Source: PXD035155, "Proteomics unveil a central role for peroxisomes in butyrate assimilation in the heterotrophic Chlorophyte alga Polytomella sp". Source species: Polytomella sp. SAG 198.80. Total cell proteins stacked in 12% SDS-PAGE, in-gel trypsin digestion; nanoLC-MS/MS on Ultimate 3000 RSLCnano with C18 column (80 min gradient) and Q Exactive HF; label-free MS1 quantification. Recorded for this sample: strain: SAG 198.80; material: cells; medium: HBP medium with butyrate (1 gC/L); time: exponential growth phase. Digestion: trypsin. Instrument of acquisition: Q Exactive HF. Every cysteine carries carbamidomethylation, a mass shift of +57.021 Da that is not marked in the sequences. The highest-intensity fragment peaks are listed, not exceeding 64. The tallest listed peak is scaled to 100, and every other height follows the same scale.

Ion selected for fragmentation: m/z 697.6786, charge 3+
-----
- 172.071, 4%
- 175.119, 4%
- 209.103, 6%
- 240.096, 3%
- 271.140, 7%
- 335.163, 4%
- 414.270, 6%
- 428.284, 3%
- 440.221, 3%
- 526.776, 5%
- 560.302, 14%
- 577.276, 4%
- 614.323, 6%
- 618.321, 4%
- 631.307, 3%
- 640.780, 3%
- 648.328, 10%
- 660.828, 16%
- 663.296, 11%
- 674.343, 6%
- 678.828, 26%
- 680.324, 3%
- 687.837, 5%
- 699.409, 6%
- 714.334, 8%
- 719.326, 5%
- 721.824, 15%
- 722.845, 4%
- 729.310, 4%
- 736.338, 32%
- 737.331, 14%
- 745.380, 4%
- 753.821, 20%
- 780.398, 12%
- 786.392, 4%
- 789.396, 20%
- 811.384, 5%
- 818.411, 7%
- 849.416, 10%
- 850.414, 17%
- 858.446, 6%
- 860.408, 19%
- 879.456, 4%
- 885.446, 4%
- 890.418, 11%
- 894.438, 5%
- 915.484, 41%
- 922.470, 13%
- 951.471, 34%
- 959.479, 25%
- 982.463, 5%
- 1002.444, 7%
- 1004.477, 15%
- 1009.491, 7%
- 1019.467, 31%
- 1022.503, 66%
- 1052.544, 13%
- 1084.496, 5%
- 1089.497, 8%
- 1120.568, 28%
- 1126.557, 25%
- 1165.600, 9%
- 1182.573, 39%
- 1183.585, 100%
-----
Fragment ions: 560.302 -> y5, 674.343 -> y6 +N, 890.418 -> y8 +DT, 1019.467 -> y9 +E, 648.328 -> b5, 745.380 -> b6 +P, 860.408 -> b7 +D, 959.479 -> b8 +V, 1002.444 -> y9-NH3, 631.307 -> b5-NH3, 1183.585 -> b10-H2O
Possible sequences: {"KQYDIPDVIEDTNPQTSK": "probable, 90%"}
Formula: C90H143N23O34; Error: -1.3 ppm; Protein: Cleft lip and palate associated transmembrane protein (PPAR00522_LOCUS17944, A0A7S0YSI7); Stretches of unproven order: K1-I5, D11-T12, P14-K18